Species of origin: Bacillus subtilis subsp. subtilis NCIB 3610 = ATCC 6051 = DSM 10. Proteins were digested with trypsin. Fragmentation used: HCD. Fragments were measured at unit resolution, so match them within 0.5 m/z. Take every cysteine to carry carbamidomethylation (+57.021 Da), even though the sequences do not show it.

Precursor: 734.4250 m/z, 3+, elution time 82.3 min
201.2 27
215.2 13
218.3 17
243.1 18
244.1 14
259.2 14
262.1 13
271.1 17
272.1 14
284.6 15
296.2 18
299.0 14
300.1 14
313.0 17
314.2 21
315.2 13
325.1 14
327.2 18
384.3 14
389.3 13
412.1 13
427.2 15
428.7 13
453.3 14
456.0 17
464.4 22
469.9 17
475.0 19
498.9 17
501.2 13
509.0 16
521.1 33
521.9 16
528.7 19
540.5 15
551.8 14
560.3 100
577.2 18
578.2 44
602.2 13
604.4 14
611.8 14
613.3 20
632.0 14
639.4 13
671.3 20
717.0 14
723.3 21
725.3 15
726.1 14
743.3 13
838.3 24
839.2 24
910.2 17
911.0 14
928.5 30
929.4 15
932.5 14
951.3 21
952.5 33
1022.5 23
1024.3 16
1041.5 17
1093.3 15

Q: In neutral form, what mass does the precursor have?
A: Neutral mass = 3 × (m/z − 1.00728) = 2200.253 Da.

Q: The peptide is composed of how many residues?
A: Residue count: 23.

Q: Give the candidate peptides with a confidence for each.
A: ISIAALAVGIAQAALDASLAYAK (firm)

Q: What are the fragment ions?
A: 314.2 = b3+, 723.3 = y7+, 838.3 = y8+, 1022.5 = y10+

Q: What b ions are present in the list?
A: b3.

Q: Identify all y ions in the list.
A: y7, y8 and y10.

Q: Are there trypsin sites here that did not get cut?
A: It has none.

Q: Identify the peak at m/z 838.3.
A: That's y8+ at m/z 838.3, in other words the last 8 residues (DASLAYAK), charge 1+.